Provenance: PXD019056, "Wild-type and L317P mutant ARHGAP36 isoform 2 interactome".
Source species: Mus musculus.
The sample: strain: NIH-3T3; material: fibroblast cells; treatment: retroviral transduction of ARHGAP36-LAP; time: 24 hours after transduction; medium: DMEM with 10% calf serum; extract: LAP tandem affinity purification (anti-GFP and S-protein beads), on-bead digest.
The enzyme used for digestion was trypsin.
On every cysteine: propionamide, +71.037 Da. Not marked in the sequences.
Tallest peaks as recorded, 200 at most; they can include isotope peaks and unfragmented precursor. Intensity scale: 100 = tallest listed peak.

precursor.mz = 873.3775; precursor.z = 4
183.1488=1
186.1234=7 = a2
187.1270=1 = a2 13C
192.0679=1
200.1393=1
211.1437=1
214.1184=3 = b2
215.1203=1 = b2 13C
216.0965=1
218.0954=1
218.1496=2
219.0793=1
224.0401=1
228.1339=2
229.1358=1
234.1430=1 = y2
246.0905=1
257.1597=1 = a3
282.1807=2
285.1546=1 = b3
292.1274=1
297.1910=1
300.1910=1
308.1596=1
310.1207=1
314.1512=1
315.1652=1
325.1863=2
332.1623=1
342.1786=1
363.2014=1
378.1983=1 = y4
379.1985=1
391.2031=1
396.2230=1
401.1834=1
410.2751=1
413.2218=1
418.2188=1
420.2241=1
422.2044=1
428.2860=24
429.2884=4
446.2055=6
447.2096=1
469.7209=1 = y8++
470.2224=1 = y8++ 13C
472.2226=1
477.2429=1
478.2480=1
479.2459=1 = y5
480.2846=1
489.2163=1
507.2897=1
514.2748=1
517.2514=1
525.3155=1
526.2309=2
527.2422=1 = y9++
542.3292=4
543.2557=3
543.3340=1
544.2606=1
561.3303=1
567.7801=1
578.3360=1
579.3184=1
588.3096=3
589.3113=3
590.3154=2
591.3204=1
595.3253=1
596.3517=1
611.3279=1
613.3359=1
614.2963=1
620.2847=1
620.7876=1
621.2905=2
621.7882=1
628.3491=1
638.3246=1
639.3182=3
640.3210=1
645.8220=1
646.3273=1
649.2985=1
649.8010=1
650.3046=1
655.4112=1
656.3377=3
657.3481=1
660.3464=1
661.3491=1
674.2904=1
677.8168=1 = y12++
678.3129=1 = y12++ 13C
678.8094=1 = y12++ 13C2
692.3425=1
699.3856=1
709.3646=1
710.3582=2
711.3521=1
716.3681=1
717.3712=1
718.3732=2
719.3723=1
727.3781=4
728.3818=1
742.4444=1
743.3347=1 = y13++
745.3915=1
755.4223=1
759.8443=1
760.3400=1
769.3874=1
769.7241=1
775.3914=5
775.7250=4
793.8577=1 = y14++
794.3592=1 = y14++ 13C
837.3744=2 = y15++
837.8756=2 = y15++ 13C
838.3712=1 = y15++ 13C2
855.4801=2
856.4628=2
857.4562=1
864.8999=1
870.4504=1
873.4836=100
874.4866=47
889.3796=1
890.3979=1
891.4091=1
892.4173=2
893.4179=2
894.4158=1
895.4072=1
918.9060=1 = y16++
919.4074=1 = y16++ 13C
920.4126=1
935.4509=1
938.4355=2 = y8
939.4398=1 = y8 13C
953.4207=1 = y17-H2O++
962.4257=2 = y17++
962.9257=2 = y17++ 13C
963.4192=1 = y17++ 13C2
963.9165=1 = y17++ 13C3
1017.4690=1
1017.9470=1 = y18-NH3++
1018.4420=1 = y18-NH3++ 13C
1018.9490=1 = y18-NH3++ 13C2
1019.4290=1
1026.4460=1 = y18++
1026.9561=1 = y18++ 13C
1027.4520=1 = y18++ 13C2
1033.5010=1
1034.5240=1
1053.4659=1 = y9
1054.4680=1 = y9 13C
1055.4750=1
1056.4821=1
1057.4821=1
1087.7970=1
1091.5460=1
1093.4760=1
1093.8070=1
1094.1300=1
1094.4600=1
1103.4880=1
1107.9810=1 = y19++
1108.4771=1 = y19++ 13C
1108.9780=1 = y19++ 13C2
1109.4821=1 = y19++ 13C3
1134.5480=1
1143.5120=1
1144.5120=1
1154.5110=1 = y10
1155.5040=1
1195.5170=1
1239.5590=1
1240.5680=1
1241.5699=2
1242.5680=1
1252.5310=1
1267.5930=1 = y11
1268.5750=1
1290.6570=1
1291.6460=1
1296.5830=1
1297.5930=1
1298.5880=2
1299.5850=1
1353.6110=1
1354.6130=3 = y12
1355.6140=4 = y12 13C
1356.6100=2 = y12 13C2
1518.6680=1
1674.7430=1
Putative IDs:
  NVACKN[+0.9840]GQTNCYQSYSTMSITDCRETGSSK (weak, 50%)
  NVACKNGQTNCYQ[+0.9840]SYSTMSITDCRETGSSK (very weak, 20%)
  NVACKNGQTN[+0.9840]CYQSYSTMSITDCRETGSSK (very weak, 10%)
  NVACKNGQ[+0.9840]TNCYQSYSTMSITDCRETGSSK (very weak, 5%)
  something else (very weak, 15%)
Localization is not certain.
Protein match: Ribonuclease pancreatic (RNASE1, P61823) | Location: 88-117 | Taxon: Bos taurus